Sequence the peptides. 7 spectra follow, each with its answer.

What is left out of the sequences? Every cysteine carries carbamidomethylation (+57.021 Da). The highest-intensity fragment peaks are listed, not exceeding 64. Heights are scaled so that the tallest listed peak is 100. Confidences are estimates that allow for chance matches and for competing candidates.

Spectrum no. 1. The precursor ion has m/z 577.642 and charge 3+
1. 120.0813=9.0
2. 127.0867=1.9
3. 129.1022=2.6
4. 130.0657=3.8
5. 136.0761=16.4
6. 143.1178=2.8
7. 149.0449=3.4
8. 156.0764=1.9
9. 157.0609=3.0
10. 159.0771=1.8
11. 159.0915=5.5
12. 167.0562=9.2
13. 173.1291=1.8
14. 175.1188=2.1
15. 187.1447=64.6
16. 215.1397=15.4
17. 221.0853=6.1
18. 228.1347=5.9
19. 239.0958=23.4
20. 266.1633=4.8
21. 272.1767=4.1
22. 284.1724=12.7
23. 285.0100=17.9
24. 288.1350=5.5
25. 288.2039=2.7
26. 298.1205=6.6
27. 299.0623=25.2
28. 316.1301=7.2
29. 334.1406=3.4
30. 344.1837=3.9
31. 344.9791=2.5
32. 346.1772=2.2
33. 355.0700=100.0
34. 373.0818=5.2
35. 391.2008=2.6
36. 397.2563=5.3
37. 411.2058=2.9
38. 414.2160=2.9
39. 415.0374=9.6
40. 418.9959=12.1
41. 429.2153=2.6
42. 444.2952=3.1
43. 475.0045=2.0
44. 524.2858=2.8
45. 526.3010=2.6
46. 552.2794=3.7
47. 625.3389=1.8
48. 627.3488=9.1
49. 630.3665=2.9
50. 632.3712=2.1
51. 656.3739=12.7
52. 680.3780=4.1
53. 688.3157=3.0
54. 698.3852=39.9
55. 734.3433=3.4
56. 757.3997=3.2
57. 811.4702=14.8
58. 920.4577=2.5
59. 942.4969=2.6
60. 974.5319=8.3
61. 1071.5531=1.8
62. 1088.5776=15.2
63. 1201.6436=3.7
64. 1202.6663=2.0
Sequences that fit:
1. TLEWLNYIATELHK 99%
Interpreted peaks:
1. 120.0813=9.0 ?
2. 127.0867=1.9 ?
3. 129.1022=2.6 y_1-H2O
4. 130.0657=3.8 ?
5. 136.0761=16.4 imm Y
6. 143.1178=2.8 ?
7. 149.0449=3.4 ?
8. 156.0764=1.9 ?
9. 157.0609=3.0 ?
10. 159.0771=1.8 ?
11. 159.0915=5.5 imm W
12. 167.0562=9.2 ?
13. 173.1291=1.8 ?
14. 175.1188=2.1 ?
15. 187.1447=64.6 a_2
16. 215.1397=15.4 b_2
17. 221.0853=6.1 ?
18. 228.1347=5.9 internal-LN
19. 239.0958=23.4 ?
20. 266.1633=4.8 y_2-H2O
21. 272.1767=4.1 ?
22. 284.1724=12.7 y_2
23. 285.0100=17.9 ?
24. 288.1350=5.5 internal-EW-CO
25. 288.2039=2.7 ?
26. 298.1205=6.6 internal-EW-H2O
27. 299.0623=25.2 ?
28. 316.1301=7.2 internal-EW
29. 334.1406=3.4 ?
30. 344.1837=3.9 b_3
31. 344.9791=2.5 ?
32. 346.1772=2.2 ?
33. 355.0700=100.0 ?
34. 373.0818=5.2 ?
35. 391.2008=2.6 internal-LNY
36. 397.2563=5.3 y_3
37. 411.2058=2.9 internal-LEW-H2O
38. 414.2160=2.9 internal-WLN
39. 415.0374=9.6 ?
40. 418.9959=12.1 ?
41. 429.2153=2.6 internal-LEW
42. 444.2952=3.1 ?
43. 475.0045=2.0 ?
44. 524.2858=2.8 ?
45. 526.3010=2.6 y_4
46. 552.2794=3.7 ?
47. 625.3389=1.8 b_5-H2O
48. 627.3488=9.1 y_5
49. 630.3665=2.9 ?
50. 632.3712=2.1 ?
51. 656.3739=12.7 ?
52. 680.3780=4.1 y_6-H2O
53. 688.3157=3.0 ?
54. 698.3852=39.9 y_6
55. 734.3433=3.4 ?
56. 757.3997=3.2 ?
57. 811.4702=14.8 y_7
58. 920.4577=2.5 b_7
59. 942.4969=2.6 ?
60. 974.5319=8.3 y_8
61. 1071.5531=1.8 y_9-NH3
62. 1088.5776=15.2 y_9
63. 1201.6436=3.7 ?
64. 1202.6663=2.0 ?

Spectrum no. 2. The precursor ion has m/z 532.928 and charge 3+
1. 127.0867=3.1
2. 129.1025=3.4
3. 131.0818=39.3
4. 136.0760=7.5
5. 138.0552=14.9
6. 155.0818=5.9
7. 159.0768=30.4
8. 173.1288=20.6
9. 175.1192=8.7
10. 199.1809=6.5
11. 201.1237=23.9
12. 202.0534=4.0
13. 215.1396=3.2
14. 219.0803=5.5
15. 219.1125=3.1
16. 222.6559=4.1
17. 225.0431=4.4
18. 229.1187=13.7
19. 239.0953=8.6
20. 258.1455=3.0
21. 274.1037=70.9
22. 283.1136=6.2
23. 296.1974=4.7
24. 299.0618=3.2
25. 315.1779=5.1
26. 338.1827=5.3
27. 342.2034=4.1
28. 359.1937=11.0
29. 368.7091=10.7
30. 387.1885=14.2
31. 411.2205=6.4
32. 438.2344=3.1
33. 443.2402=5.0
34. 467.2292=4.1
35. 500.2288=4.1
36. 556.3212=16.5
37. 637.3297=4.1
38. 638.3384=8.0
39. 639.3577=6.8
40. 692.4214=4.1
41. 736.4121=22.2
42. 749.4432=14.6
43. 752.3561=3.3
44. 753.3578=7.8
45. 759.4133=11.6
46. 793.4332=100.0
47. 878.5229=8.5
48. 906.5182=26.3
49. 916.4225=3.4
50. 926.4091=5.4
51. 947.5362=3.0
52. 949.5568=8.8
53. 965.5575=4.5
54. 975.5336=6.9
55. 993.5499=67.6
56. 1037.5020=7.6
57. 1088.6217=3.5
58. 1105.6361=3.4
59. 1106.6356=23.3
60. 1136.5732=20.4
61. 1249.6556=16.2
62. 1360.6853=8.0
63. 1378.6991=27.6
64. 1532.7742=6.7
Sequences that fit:
1. AM(+15.99)EIVYDEADLRR 90%
Interpreted peaks:
1. 127.0867=3.1 ?
2. 129.1025=3.4 ?
3. 131.0818=39.3 ?
4. 136.0760=7.5 imm Y
5. 138.0552=14.9 ?
6. 155.0818=5.9 b_2-CH4SO
7. 159.0768=30.4 ?
8. 173.1288=20.6 ?
9. 175.1192=8.7 y_1
10. 199.1809=6.5 ?
11. 201.1237=23.9 ?
12. 202.0534=4.0 ?
13. 215.1396=3.2 ?
14. 219.0803=5.5 b_2
15. 219.1125=3.1 ?
16. 222.6559=4.1 y_3(2+)
17. 225.0431=4.4 ?
18. 229.1187=13.7 ?
19. 239.0953=8.6 ?
20. 258.1455=3.0 ?
21. 274.1037=70.9 ?
22. 283.1136=6.2 ?
23. 296.1974=4.7 ?
24. 299.0618=3.2 ?
25. 315.1779=5.1 ?
26. 338.1827=5.3 ?
27. 342.2034=4.1 ?
28. 359.1937=11.0 ?
29. 368.7091=10.7 ?
30. 387.1885=14.2 ?
31. 411.2205=6.4 ?
32. 438.2344=3.1 ?
33. 443.2402=5.0 ?
34. 467.2292=4.1 ?
35. 500.2288=4.1 ?
36. 556.3212=16.5 ?
37. 637.3297=4.1 ?
38. 638.3384=8.0 ?
39. 639.3577=6.8 ?
40. 692.4214=4.1 ?
41. 736.4121=22.2 ?
42. 749.4432=14.6 ?
43. 752.3561=3.3 ?
44. 753.3578=7.8 ?
45. 759.4133=11.6 y_6
46. 793.4332=100.0 ?
47. 878.5229=8.5 ?
48. 906.5182=26.3 ?
49. 916.4225=3.4 ?
50. 926.4091=5.4 ?
51. 947.5362=3.0 ?
52. 949.5568=8.8 ?
53. 965.5575=4.5 ?
54. 975.5336=6.9 ?
55. 993.5499=67.6 ?
56. 1037.5020=7.6 y_8
57. 1088.6217=3.5 ?
58. 1105.6361=3.4 ?
59. 1106.6356=23.3 ?
60. 1136.5732=20.4 y_9
61. 1249.6556=16.2 y_10
62. 1360.6853=8.0 y_11-H2O
63. 1378.6991=27.6 y_11
64. 1532.7742=6.7 ?

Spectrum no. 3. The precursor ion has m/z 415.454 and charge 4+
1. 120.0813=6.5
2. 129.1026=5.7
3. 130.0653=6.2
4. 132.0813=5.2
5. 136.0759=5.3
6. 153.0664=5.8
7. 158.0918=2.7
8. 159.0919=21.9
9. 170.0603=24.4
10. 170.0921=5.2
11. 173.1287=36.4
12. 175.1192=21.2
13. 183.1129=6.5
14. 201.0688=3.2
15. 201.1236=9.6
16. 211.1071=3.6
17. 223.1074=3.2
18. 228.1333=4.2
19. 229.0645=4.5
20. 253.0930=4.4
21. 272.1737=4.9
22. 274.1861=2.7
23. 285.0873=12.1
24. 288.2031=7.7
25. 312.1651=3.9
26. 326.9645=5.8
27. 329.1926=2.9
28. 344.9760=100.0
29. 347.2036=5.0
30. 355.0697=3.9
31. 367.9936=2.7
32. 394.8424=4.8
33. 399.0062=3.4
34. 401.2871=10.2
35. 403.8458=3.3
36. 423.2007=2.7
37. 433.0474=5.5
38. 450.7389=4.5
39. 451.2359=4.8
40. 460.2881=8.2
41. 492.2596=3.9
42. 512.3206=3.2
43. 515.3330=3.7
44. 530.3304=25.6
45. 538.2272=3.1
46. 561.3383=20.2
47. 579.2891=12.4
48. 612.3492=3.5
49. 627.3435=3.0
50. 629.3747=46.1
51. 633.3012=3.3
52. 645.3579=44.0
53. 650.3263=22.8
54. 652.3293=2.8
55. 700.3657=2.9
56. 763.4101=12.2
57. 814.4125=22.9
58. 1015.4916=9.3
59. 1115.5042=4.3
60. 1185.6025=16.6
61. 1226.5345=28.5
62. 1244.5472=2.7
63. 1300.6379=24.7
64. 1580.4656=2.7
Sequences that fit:
1. AGVNNPVDESESLTAR 90%
Interpreted peaks:
1. 120.0813=6.5 ?
2. 129.1026=5.7 ?
3. 130.0653=6.2 ?
4. 132.0813=5.2 ?
5. 136.0759=5.3 ?
6. 153.0664=5.8 ?
7. 158.0918=2.7 y_1-NH3
8. 159.0919=21.9 ?
9. 170.0603=24.4 ?
10. 170.0921=5.2 ?
11. 173.1287=36.4 ?
12. 175.1192=21.2 y_1
13. 183.1129=6.5 ?
14. 201.0688=3.2 ?
15. 201.1236=9.6 ?
16. 211.1071=3.6 ?
17. 223.1074=3.2 ?
18. 228.1333=4.2 b_3
19. 229.0645=4.5 ?
20. 253.0930=4.4 ?
21. 272.1737=4.9 ?
22. 274.1861=2.7 ?
23. 285.0873=12.1 ?
24. 288.2031=7.7 ?
25. 312.1651=3.9 ?
26. 326.9645=5.8 ?
27. 329.1926=2.9 y_3-H2O
28. 344.9760=100.0 ?
29. 347.2036=5.0 y_3
30. 355.0697=3.9 ?
31. 367.9936=2.7 ?
32. 394.8424=4.8 ?
33. 399.0062=3.4 ?
34. 401.2871=10.2 ?
35. 403.8458=3.3 ?
36. 423.2007=2.7 ?
37. 433.0474=5.5 ?
38. 450.7389=4.5 ?
39. 451.2359=4.8 ?
40. 460.2881=8.2 y_4
41. 492.2596=3.9 ?
42. 512.3206=3.2 ?
43. 515.3330=3.7 ?
44. 530.3304=25.6 ?
45. 538.2272=3.1 ?
46. 561.3383=20.2 ?
47. 579.2891=12.4 ?
48. 612.3492=3.5 ?
49. 627.3435=3.0 ?
50. 629.3747=46.1 ?
51. 633.3012=3.3 ?
52. 645.3579=44.0 ?
53. 650.3263=22.8 ?
54. 652.3293=2.8 ?
55. 700.3657=2.9 ?
56. 763.4101=12.2 ?
57. 814.4125=22.9 ?
58. 1015.4916=9.3 ?
59. 1115.5042=4.3 ?
60. 1185.6025=16.6 ?
61. 1226.5345=28.5 ?
62. 1244.5472=2.7 ?
63. 1300.6379=24.7 ?
64. 1580.4656=2.7 ?

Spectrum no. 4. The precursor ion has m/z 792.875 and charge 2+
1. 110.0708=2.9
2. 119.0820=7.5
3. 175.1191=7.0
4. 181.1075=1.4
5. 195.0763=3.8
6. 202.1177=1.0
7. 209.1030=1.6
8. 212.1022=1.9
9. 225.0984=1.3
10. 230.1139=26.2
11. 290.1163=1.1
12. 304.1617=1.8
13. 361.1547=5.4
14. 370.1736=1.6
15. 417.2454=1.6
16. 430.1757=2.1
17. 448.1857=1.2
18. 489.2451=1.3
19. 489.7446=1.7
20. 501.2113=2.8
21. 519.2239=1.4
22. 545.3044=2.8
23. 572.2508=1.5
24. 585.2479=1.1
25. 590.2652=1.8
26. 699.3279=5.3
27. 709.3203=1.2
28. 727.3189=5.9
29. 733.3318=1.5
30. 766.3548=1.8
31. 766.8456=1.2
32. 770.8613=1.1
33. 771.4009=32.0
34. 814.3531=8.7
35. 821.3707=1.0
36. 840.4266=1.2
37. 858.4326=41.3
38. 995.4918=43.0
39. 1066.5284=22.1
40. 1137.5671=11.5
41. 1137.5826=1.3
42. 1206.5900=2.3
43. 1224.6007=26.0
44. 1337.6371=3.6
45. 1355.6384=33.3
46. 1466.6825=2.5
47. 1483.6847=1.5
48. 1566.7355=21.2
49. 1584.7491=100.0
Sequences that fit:
1. TQMSAAHSPEQIER 99%
Interpreted peaks:
1. 110.0708=2.9 imm H
2. 119.0820=7.5 ?
3. 175.1191=7.0 y_1
4. 181.1075=1.4 internal-AH-CO
5. 195.0763=3.8 ?
6. 202.1177=1.0 a_2
7. 209.1030=1.6 internal-AH
8. 212.1022=1.9 b_2-H2O
9. 225.0984=1.3 internal-HS
10. 230.1139=26.2 b_2
11. 290.1163=1.1 internal-MSA
12. 304.1617=1.8 y_2
13. 361.1547=5.4 b_3
14. 370.1736=1.6 ?
15. 417.2454=1.6 y_3
16. 430.1757=2.1 b_4-H2O
17. 448.1857=1.2 b_4
18. 489.2451=1.3 y_8-H2O(2+)
19. 489.7446=1.7 ?
20. 501.2113=2.8 b_5-H2O
21. 519.2239=1.4 b_5
22. 545.3044=2.8 y_4
23. 572.2508=1.5 b_6-H2O
24. 585.2479=1.1 ?
25. 590.2652=1.8 b_6
26. 699.3279=5.3 a_7
27. 709.3203=1.2 ?
28. 727.3189=5.9 b_7
29. 733.3318=1.5 ?
30. 766.3548=1.8 ?
31. 766.8456=1.2 ?
32. 770.8613=1.1 ?
33. 771.4009=32.0 y_6
34. 814.3531=8.7 b_8
35. 821.3707=1.0 ?
36. 840.4266=1.2 y_7-H2O
37. 858.4326=41.3 y_7
38. 995.4918=43.0 y_8
39. 1066.5284=22.1 y_9
40. 1137.5671=11.5 y_10
41. 1137.5826=1.3 ?
42. 1206.5900=2.3 y_11-H2O
43. 1224.6007=26.0 y_11
44. 1337.6371=3.6 y_12-H2O
45. 1355.6384=33.3 y_12
46. 1466.6825=2.5 y_13-NH3
47. 1483.6847=1.5 y_13
48. 1566.7355=21.2 ?
49. 1584.7491=100.0 prec

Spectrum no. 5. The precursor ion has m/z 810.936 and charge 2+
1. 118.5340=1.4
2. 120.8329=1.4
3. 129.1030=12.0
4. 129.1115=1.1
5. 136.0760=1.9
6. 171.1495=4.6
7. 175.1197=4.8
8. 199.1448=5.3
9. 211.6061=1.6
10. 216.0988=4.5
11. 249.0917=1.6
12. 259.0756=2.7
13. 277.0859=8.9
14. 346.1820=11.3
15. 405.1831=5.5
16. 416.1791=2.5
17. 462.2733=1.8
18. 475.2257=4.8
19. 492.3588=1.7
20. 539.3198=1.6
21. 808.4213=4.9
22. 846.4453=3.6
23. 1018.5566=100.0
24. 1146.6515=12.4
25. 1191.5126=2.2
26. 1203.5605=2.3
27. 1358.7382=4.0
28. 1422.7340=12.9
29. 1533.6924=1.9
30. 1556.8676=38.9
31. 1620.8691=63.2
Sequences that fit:
1. VVM(+15.99)EKPLGTSLSTSR 90%
Interpreted peaks:
1. 118.5340=1.4 ?
2. 120.8329=1.4 ?
3. 129.1030=12.0 ?
4. 129.1115=1.1 ?
5. 136.0760=1.9 ?
6. 171.1495=4.6 a_2
7. 175.1197=4.8 y_1
8. 199.1448=5.3 b_2
9. 211.6061=1.6 ?
10. 216.0988=4.5 ?
11. 249.0917=1.6 internal-M(+15.99)E-CO
12. 259.0756=2.7 internal-M(+15.99)E-H2O
13. 277.0859=8.9 internal-M(+15.99)E
14. 346.1820=11.3 b_3
15. 405.1831=5.5 internal-M(+15.99)EK
16. 416.1791=2.5 ?
17. 462.2733=1.8 ?
18. 475.2257=4.8 b_4
19. 492.3588=1.7 ?
20. 539.3198=1.6 b_5-CH4SO
21. 808.4213=4.9 y_8
22. 846.4453=3.6 ?
23. 1018.5566=100.0 y_10
24. 1146.6515=12.4 y_11
25. 1191.5126=2.2 ?
26. 1203.5605=2.3 ?
27. 1358.7382=4.0 y_13-CH4SO
28. 1422.7340=12.9 y_13
29. 1533.6924=1.9 ?
30. 1556.8676=38.9 ?
31. 1620.8691=63.2 prec

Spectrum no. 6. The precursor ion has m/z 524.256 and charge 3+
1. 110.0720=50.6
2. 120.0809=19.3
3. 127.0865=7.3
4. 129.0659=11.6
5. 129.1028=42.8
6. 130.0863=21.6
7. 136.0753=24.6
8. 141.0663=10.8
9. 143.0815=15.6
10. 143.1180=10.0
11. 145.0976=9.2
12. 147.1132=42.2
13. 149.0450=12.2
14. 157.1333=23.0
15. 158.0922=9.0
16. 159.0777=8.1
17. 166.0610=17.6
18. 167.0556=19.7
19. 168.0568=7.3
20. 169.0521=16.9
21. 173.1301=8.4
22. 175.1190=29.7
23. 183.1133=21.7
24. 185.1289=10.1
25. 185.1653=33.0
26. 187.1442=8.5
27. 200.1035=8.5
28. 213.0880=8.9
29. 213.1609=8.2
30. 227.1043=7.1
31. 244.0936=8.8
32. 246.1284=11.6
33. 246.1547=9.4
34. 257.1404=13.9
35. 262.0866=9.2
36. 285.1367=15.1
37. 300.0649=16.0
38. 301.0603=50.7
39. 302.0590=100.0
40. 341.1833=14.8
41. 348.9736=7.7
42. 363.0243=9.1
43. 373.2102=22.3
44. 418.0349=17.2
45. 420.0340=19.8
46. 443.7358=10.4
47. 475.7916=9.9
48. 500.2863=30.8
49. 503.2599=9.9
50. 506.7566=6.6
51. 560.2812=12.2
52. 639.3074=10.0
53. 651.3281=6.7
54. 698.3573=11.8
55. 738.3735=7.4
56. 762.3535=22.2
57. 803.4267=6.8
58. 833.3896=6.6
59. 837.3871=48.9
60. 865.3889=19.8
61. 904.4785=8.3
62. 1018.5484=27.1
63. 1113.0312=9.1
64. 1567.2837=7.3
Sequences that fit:
1. RETLM(+15.99)DAVEHPEK 99%
Interpreted peaks:
1. 110.0720=50.6 imm H
2. 120.0809=19.3 ?
3. 127.0865=7.3 ?
4. 129.0659=11.6 ?
5. 129.1028=42.8 y_1-H2O
6. 130.0863=21.6 y_1-NH3
7. 136.0753=24.6 ?
8. 141.0663=10.8 ?
9. 143.0815=15.6 ?
10. 143.1180=10.0 ?
11. 145.0976=9.2 ?
12. 147.1132=42.2 y_1
13. 149.0450=12.2 ?
14. 157.1333=23.0 ?
15. 158.0922=9.0 ?
16. 159.0777=8.1 ?
17. 166.0610=17.6 ?
18. 167.0556=19.7 ?
19. 168.0568=7.3 ?
20. 169.0521=16.9 ?
21. 173.1301=8.4 ?
22. 175.1190=29.7 ?
23. 183.1133=21.7 ?
24. 185.1289=10.1 ?
25. 185.1653=33.0 ?
26. 187.1442=8.5 ?
27. 200.1035=8.5 ?
28. 213.0880=8.9 ?
29. 213.1609=8.2 ?
30. 227.1043=7.1 ?
31. 244.0936=8.8 ?
32. 246.1284=11.6 ?
33. 246.1547=9.4 ?
34. 257.1404=13.9 ?
35. 262.0866=9.2 ?
36. 285.1367=15.1 ?
37. 300.0649=16.0 ?
38. 301.0603=50.7 ?
39. 302.0590=100.0 ?
40. 341.1833=14.8 ?
41. 348.9736=7.7 ?
42. 363.0243=9.1 ?
43. 373.2102=22.3 y_3
44. 418.0349=17.2 ?
45. 420.0340=19.8 ?
46. 443.7358=10.4 ?
47. 475.7916=9.9 ?
48. 500.2863=30.8 b_4
49. 503.2599=9.9 ?
50. 506.7566=6.6 ?
51. 560.2812=12.2 ?
52. 639.3074=10.0 y_5
53. 651.3281=6.7 ?
54. 698.3573=11.8 ?
55. 738.3735=7.4 y_6
56. 762.3535=22.2 b_6
57. 803.4267=6.8 ?
58. 833.3896=6.6 b_7
59. 837.3871=48.9 ?
60. 865.3889=19.8 ?
61. 904.4785=8.3 ?
62. 1018.5484=27.1 ?
63. 1113.0312=9.1 ?
64. 1567.2837=7.3 ?

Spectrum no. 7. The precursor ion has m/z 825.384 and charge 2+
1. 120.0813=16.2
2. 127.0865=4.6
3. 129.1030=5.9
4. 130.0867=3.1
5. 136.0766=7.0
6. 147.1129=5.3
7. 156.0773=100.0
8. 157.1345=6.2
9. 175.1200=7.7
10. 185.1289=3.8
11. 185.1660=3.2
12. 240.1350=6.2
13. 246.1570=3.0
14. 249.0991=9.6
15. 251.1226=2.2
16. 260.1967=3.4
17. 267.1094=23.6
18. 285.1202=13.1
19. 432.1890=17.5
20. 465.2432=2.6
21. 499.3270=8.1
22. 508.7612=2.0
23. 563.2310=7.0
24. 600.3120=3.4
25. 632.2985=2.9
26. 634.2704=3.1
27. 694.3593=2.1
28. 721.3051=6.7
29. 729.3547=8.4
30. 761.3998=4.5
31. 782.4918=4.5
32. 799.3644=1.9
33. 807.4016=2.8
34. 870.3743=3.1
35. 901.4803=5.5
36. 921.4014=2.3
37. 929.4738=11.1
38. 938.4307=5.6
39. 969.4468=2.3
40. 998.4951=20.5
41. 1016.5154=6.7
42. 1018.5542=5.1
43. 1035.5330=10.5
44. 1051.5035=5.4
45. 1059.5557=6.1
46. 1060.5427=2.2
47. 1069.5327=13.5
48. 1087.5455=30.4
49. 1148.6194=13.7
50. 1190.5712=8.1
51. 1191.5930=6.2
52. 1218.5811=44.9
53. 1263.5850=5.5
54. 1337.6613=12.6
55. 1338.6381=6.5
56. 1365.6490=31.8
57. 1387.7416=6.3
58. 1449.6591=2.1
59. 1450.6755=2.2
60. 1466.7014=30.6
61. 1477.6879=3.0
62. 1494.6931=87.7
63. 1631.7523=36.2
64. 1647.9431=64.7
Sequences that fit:
1. RISNEESISAMFEH 99%
Interpreted peaks:
1. 120.0813=16.2 imm F
2. 127.0865=4.6 ?
3. 129.1030=5.9 ?
4. 130.0867=3.1 ?
5. 136.0766=7.0 ?
6. 147.1129=5.3 ?
7. 156.0773=100.0 y_1
8. 157.1345=6.2 ?
9. 175.1200=7.7 ?
10. 185.1289=3.8 ?
11. 185.1660=3.2 ?
12. 240.1350=6.2 ?
13. 246.1570=3.0 ?
14. 249.0991=9.6 ?
15. 251.1226=2.2 ?
16. 260.1967=3.4 ?
17. 267.1094=23.6 y_2-H2O
18. 285.1202=13.1 y_2
19. 432.1890=17.5 y_3
20. 465.2432=2.6 b_8(2+)
21. 499.3270=8.1 ?
22. 508.7612=2.0 b_9(2+)
23. 563.2310=7.0 y_4
24. 600.3120=3.4 b_5
25. 632.2985=2.9 ?
26. 634.2704=3.1 y_5
27. 694.3593=2.1 ?
28. 721.3051=6.7 y_6
29. 729.3547=8.4 b_6
30. 761.3998=4.5 ?
31. 782.4918=4.5 ?
32. 799.3644=1.9 b_7-NH3
33. 807.4016=2.8 ?
34. 870.3743=3.1 ?
35. 901.4803=5.5 a_8
36. 921.4014=2.3 ?
37. 929.4738=11.1 b_8
38. 938.4307=5.6 ?
39. 969.4468=2.3 ?
40. 998.4951=20.5 b_9-H2O
41. 1016.5154=6.7 b_9
42. 1018.5542=5.1 ?
43. 1035.5330=10.5 ?
44. 1051.5035=5.4 ?
45. 1059.5557=6.1 ?
46. 1060.5427=2.2 ?
47. 1069.5327=13.5 b_10-H2O
48. 1087.5455=30.4 b_10
49. 1148.6194=13.7 ?
50. 1190.5712=8.1 ?
51. 1191.5930=6.2 ?
52. 1218.5811=44.9 b_11
53. 1263.5850=5.5 ?
54. 1337.6613=12.6 a_12
55. 1338.6381=6.5 ?
56. 1365.6490=31.8 b_12
57. 1387.7416=6.3 ?
58. 1449.6591=2.1 ?
59. 1450.6755=2.2 ?
60. 1466.7014=30.6 a_13
61. 1477.6879=3.0 ?
62. 1494.6931=87.7 b_13
63. 1631.7523=36.2 ?
64. 1647.9431=64.7 ?

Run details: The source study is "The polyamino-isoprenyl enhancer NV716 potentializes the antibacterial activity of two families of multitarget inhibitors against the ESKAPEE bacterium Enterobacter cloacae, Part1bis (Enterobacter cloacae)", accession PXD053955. Sample source (organism): Enterobacter cloacae. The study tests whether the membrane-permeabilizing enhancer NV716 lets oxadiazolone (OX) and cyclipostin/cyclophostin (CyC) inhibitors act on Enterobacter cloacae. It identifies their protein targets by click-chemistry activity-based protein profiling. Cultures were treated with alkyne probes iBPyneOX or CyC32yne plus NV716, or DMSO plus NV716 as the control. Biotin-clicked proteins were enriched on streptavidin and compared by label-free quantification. Cells treated overnight with probe plus NV716 were bead-lysed, clicked to desthiobiotin-PEG3-azide and enriched on streptavidin. Proteins ran briefly into a NuPAGE gel and were trypsin digested. LC-MS/MS ran on a Q Exactive Plus with HCD, label-free quantification. Protease: trypsin. The instrument was Q Exactive Plus. Processing: isotope clusters collapsed and converted to charge 1; other peaks left as measured.